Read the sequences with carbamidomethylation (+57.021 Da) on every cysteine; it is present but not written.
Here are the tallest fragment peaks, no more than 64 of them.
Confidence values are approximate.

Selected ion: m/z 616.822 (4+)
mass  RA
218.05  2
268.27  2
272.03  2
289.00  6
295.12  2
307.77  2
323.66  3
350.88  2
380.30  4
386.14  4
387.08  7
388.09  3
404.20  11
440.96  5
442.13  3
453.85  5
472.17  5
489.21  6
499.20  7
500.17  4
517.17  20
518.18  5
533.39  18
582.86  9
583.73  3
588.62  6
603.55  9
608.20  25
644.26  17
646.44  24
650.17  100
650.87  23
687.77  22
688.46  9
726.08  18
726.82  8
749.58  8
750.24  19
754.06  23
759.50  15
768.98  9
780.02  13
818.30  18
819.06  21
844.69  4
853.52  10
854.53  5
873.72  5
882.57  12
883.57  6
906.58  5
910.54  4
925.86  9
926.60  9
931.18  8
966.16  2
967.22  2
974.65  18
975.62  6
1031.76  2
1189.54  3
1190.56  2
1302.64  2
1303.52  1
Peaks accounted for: 218.05: b2, 268.27: y2, 289.00: b3, 323.66: y5^2, 380.30: y6^2, 386.14: b4-H2O, 404.20: b4 or y3, 440.96: y10^3, 453.85: y7^2, 489.21: a5, 499.20: b5-H2O, 517.17: b5, 518.18: b5 iso1, 533.39: y4, 646.44: y5, 650.17: y16^3, 687.77: y17^3, 726.08: y18^3, 754.06: y12^2, 759.50: y6, 768.98: y20^3, 780.02: b14^2, 818.30: y13^2, 853.52: b15^2, 882.57: y14^2, 906.58: y7, 925.86: y15^2, 974.65: y16^2
Possible peptides:
#1 CGADIPSQEADK(+8.01)MFFLIEK(+8.01)IK(+8.01): firm, 98%
Elemental formula: C91[13C]18H174N20[15N]6O33S2
Calculated mass: 2463.2604 Da
Explained intensity: 61%
Bonds covered: 15 of 20
Protein: Interferon-induced GTP-binding protein Mx2 (MX2, P20592)
Location: 407-427
Neutral mass: 2463.259 Da

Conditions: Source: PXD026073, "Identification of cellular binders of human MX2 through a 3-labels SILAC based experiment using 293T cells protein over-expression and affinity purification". The sample derives from Homo sapiens. Experimental condition: strain: 293T; material: cell lysate; extract: streptavidin affinity purification. Proteins were subjected to digestion with trypsin. The measurements were made on LTQ Orbitrap Velos. Fragments were measured at unit resolution, so match them within 0.5 m/z.